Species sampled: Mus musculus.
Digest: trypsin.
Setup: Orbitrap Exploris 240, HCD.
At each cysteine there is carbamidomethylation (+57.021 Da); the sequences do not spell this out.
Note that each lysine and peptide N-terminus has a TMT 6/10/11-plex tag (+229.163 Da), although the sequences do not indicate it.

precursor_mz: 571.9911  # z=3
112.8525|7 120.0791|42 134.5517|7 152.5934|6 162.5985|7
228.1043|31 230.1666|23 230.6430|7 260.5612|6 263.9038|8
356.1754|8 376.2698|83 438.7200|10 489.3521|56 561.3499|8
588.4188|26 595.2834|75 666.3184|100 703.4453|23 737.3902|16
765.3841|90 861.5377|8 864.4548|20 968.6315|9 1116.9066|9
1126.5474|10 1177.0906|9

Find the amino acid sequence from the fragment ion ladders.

The precursor's neutral mass is 1712.951 Da, given m/z 571.9911 and charge 3+.

y ladder from the C-terminus, baseline water + proton = 19.018:
y1 376.2698: +357.2520 = K(+229.16)
y2 489.3521: +113.0823 = L/I
y3 588.4188: +99.0667 = V
y4 703.4453: +115.0265 = D
The last y ion falls 1010.51 short of MH+, which corresponds to unidentified residues

b ions: N-terminus first, starting mass one proton (1.007):
b 595.2834: +594.2761 = unidentified residues
b 666.3184: +71.0350 = A
b 765.3841: +99.0657 = V
b 864.4548: +99.0707 = V
b 1126.5474: +262.0926 = perhaps D + F, or M + M (order unknown)
Interval from the last b ion to the full peptide (MH+ less H2O): 569.40 = unidentified residues

Given the precursor mass, the b ion at 864.4548 and the y ion at 703.4453 break bonds that are 147.07 apart: F

Putting the steps together: <594.2761>AVVFDVLK. This is not a full sequence. L = Leu or Ile.

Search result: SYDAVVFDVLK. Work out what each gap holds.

Gap 594.2761 -> [TMT6plex]-SYD (594.285)
The whole peptide comes to 1712.975 Da, against 1712.951 measured.

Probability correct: 99%
Fragment assignments: 120.0791 (Imm-F); 230.1666 (intact tag); 376.2698 (y1); 489.3521 (y2); 588.4188 (y3); 595.2834 (b3); 666.3184 (b4); 703.4453 (y4); 737.3902 (a5); 765.3841 (b5); 864.4548 (b6); 1126.5474 (b8)